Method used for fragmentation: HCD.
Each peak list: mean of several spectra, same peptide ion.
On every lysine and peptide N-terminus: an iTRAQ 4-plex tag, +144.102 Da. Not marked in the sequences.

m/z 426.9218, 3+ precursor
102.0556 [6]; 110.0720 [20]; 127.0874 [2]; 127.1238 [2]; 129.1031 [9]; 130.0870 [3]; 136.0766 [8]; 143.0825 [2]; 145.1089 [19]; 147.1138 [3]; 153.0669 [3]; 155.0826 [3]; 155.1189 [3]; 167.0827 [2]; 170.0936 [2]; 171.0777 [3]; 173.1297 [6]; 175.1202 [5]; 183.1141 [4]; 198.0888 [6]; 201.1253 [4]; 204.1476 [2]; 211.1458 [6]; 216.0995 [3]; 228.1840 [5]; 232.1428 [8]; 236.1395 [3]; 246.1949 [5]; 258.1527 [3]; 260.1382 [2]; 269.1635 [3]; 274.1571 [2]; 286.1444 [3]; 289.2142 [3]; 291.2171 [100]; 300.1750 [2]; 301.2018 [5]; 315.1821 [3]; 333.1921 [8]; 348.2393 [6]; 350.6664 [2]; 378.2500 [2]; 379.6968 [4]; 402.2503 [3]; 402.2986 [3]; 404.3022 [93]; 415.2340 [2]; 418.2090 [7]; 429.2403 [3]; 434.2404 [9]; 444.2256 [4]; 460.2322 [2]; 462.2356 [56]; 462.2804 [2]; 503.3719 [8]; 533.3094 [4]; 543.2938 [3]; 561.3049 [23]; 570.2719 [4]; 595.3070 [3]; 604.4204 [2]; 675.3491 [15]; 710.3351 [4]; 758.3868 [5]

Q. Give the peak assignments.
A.
ion	m/z
imm. E	102.06
whole tag	145.11
internal-TV-CO	173.13
internal-TV-H2O	183.11
internal-NT-H2O	198.09
internal-TV	201.13
a(1)	204.15
internal-NT	216.10
b(1)	232.14
y(1)	291.22
b(2)-H2O	315.18
b(2)	333.19
y(2)	404.30
a(3)	434.24
b(3)-H2O	444.23
b(3)	462.24
y(3)	503.37
a(4)	533.31
b(4)-H2O	543.29
b(4)	561.30
y(4)	604.42
b(5)	675.35
b(6)-H2O	758.39

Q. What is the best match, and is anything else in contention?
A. STEVNTVLK
Est. probability: 99%

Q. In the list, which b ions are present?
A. b1, b2, b3, b4 and b5.

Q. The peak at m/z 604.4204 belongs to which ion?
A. That's y(4) at m/z 604.4204, in other words the last 4 residues (TVLK), charge 1+.